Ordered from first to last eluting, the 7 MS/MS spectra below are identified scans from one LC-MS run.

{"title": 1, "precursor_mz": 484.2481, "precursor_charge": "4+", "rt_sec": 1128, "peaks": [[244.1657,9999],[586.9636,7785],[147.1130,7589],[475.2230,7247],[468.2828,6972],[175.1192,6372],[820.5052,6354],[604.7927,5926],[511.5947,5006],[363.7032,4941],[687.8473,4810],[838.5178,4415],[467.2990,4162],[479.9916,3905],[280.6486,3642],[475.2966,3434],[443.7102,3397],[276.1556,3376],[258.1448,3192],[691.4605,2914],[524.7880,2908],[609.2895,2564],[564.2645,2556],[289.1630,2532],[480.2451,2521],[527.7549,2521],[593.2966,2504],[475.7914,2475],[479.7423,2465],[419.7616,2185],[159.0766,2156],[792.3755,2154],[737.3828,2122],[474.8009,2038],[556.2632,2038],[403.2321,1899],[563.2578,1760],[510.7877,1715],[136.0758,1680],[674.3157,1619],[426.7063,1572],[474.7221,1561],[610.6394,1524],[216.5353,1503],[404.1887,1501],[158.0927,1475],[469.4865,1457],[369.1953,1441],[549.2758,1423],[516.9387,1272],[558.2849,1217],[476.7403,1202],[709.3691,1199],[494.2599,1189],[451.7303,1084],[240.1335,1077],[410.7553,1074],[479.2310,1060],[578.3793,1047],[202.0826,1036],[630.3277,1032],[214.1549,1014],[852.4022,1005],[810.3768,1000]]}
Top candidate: SASRPARPGPAPGGDRDGGR
Confidence: confident, 99%
Organism: Ectocarpus siliculosus
Annotation:
158.0927: y1-NH3
159.0766: b2
175.1192: y1
280.6486: y5^2
289.1630: y3
363.7032: b7^2
404.1887: y4
443.7102: y9^2
479.2310: y10^2
479.7423: p-H2O^4
479.9916: p-NH3^4
480.2451: p-NH3^4 isotope
511.5947: y16^3
524.7880: b11^2
527.7549: y11^2
549.2758: b17^3
556.2632: y12^2
604.7927: y13^2
630.3277: b14^2
687.8473: b15^2
709.3691: b7-NH3

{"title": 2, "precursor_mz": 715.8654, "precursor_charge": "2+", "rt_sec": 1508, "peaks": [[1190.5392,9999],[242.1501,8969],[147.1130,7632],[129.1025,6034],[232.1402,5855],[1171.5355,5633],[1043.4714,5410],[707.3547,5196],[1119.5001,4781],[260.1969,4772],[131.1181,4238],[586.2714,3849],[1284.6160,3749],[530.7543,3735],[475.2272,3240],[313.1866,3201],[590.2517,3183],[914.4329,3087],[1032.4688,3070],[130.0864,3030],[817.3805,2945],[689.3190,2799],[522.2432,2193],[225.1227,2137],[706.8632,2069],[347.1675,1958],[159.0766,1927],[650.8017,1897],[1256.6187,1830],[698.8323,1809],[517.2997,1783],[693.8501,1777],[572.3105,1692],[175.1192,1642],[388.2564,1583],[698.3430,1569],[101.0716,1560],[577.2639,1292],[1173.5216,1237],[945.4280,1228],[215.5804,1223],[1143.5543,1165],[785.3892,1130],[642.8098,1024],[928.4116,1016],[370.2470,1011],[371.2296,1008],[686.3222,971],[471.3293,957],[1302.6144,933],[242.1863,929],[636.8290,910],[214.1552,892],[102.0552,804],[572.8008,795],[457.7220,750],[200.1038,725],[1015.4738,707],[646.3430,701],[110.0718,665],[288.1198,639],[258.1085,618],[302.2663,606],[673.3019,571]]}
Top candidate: TGENQRVEEQLK
Confidence: confident, 99%
Organism: Ectocarpus siliculosus
Annotation:
101.0716: immonium Q
102.0552: immonium E
129.1025: y1-H2O
130.0864: y1-NH3
147.1130: y1
159.0766: b2
242.1863: y2-H2O
260.1969: y2
288.1198: b3
370.2470: y3-H2O
371.2296: y3-NH3
388.2564: y3
457.7220: b8^2
517.2997: y4
522.2432: b9^2
572.3105: y9^2
577.2639: b10-H2O^2
586.2714: b10^2
636.8290: y10^2
642.8098: b11^2
646.3430: y5
686.3222: b6
706.8632: p-H2O^2
707.3547: p-NH3^2
785.3892: b7
914.4329: b8
1043.4714: b9
1171.5355: b10
1256.6187: a11
1284.6160: b11

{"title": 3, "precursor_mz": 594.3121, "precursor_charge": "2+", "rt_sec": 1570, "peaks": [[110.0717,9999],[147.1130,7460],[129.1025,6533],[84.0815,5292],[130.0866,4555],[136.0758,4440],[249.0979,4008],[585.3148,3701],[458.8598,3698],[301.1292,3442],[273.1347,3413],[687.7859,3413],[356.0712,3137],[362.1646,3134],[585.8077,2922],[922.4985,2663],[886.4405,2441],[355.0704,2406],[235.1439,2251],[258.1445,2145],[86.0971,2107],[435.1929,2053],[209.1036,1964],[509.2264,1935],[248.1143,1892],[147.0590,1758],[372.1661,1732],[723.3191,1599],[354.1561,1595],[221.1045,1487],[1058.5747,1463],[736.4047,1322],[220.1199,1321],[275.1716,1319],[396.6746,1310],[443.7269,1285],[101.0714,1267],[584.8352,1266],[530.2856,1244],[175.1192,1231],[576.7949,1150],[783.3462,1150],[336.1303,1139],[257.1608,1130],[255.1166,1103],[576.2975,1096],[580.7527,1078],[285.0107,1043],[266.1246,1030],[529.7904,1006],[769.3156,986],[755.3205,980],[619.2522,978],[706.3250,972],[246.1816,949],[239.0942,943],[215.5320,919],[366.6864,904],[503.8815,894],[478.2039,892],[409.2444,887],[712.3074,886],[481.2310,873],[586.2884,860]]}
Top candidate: QHSVYNALQK
Confidence: confident, 99%
Organism: Ectocarpus siliculosus
Annotation:
84.0815: immonium K-NH3
86.0971: immonium L/I
101.0714: a1
110.0717: immonium H
129.1025: y1-H2O
130.0866: y1-NH3
136.0758: immonium Y
147.1130: y1
248.1143: b2-H2O
249.0979: b2-NH3
257.1608: y2-H2O
258.1445: y2-NH3
266.1246: b2
275.1716: y2
336.1303: b3-NH3
435.1929: b4-NH3
530.2856: y9^2
585.3148: p-H2O^2
585.8077: p-NH3^2
712.3074: b6-NH3
736.4047: y6
783.3462: b7-NH3
922.4985: y8

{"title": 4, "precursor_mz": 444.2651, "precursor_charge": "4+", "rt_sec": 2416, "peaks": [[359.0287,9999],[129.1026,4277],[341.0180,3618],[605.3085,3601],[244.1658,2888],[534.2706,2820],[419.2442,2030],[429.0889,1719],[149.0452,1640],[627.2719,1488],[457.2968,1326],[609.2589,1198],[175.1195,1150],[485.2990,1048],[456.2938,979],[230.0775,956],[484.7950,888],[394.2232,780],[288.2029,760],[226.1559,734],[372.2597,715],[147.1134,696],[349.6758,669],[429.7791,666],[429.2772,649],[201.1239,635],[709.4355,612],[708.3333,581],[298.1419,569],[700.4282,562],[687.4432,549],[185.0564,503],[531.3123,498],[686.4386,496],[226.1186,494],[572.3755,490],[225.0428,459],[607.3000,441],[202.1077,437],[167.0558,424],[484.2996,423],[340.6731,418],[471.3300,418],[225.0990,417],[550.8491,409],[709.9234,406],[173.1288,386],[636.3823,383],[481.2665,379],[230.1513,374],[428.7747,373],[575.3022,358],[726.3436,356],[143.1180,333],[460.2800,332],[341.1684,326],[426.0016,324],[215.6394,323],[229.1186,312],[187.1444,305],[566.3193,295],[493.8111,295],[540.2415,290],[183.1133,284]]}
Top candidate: LDKFGRPFLGATVKPK
Confidence: probable, 90%
Organism: Ectocarpus siliculosus
Annotation:
129.1026: y1-H2O
147.1134: y1
201.1239: a2
226.1559: y2-H2O
229.1186: b2
244.1658: y2
372.2597: y3
471.3300: y4
481.2665: b8^2
566.3193: b10^2
572.3755: y5
700.4282: y7

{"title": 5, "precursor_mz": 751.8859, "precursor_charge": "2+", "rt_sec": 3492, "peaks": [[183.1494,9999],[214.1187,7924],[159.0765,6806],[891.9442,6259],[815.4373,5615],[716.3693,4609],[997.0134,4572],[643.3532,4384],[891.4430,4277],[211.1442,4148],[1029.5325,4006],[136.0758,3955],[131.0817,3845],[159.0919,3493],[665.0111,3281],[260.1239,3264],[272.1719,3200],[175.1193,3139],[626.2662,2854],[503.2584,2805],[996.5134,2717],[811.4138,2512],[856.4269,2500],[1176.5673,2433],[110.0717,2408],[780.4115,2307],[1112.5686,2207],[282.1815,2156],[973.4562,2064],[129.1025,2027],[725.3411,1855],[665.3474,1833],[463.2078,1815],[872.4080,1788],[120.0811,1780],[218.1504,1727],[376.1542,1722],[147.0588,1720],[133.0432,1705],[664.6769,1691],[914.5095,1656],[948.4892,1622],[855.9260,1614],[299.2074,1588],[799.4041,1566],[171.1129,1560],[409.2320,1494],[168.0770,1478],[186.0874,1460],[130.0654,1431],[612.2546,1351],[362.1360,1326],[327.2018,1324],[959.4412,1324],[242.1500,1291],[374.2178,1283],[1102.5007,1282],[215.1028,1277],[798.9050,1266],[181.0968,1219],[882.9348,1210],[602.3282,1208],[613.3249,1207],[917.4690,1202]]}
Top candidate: GGVIM[+15.9949]DVVNVEQAR
Confidence: confident, 99%
Organism: Ectocarpus siliculosus
Annotation:
175.1193: y1
214.1187: b3
299.2074: a4
327.2018: b4
362.1360: internal M[+15.9949]DV
374.2178: y3
376.1542: internal IM[+15.9949]D
503.2584: y4
602.3282: y5
716.3693: y6
815.4373: y7
914.5095: y8
1029.5325: y9
1112.5686: y10-CH4SO
1176.5673: y10

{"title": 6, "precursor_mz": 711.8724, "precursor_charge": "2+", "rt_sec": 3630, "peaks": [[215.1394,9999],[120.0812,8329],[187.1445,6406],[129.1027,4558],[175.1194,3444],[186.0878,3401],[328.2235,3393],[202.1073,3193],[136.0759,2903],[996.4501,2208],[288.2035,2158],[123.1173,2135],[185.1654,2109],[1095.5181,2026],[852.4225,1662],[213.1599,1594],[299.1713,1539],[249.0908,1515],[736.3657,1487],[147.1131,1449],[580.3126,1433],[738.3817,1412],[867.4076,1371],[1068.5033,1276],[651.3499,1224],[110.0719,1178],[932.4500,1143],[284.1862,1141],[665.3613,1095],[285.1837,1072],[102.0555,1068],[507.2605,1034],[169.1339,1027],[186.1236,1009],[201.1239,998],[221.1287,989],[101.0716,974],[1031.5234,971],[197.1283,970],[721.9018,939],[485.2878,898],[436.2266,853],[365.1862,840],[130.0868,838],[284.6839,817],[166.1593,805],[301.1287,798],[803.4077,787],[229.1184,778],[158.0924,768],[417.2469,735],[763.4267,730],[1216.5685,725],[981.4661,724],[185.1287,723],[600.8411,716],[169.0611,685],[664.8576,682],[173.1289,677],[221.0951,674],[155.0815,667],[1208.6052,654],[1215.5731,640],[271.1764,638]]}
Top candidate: TLIVEMTQAAM[+15.9949]AK
Confidence: confident, 99%
Organism: Ectocarpus siliculosus
Annotation:
101.0716: immonium Q
102.0555: immonium E
129.1027: y1-H2O
130.0868: y1-NH3
147.1131: y1
187.1445: a2
197.1283: b2-H2O
201.1239: y2-NH3
215.1394: b2
328.2235: b3
365.1862: y3
436.2266: y4
507.2605: y5
736.3657: y7
803.4077: y8-CH4SO
867.4076: y8
932.4500: y9-CH4SO
996.4501: y9
1031.5234: y10-CH4SO
1095.5181: y10
1208.6052: y11
Probable co-eluting peptide: M[+15.9949]TFNSM[+15.9949]ATFSENSAYELR, charge 3, m/z 710.97; its peaks: y1 175.1194, b2 249.0908, y2 288.2035, y3 417.2469, y4 580.3126, y5 651.3499, y6 738.3817, y7 852.4225, y8 981.4661, y9 1068.5033, y10 1215.5731

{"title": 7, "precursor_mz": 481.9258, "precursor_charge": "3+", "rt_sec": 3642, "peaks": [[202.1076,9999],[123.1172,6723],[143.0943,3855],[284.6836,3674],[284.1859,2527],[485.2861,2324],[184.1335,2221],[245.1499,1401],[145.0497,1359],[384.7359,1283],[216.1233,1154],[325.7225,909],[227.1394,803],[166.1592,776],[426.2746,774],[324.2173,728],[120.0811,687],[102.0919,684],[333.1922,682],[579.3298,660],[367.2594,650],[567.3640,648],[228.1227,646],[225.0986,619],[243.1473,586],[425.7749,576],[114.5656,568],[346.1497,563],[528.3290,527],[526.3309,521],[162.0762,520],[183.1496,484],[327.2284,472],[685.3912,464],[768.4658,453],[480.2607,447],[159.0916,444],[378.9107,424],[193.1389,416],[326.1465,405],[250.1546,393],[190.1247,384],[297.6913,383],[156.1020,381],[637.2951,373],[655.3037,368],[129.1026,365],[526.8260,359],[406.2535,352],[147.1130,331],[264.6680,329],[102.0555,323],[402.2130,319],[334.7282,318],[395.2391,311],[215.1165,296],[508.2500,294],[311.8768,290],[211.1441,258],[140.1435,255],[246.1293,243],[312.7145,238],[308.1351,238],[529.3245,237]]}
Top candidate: SHTISEPIVFWK
Confidence: probable, 90%
Organism: Ectocarpus siliculosus
Annotation:
102.0555: immonium E
120.0811: immonium F
129.1026: y1-H2O
147.1130: y1
159.0916: immonium W
225.0986: b2
308.1351: b3-H2O
326.1465: b3
333.1922: y2
395.2391: y6^2
480.2607: y3
508.2500: b5-H2O
579.3298: y4
637.2951: b6-H2O
655.3037: b6

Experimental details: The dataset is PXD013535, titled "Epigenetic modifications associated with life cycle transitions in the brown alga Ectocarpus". The sample originates from Ectocarpus siliculosus. The study surveys histone post-translational modifications in the brown alga Ectocarpus by mass spectrometry of gel-purified histones. It combines this census with ChIP-seq and RNA-seq of sporophyte and gametophyte generations to relate histone marks to generation-biased gene expression. The deposited runs are identification runs. The sample: strain: Ec32; material: histones from isolated nuclei; extract: acid-extracted histones, SDS-PAGE gel band, protease digest. Peptides were generated by digestion with trypsin. Measured on Q Exactive HF-X (HCD).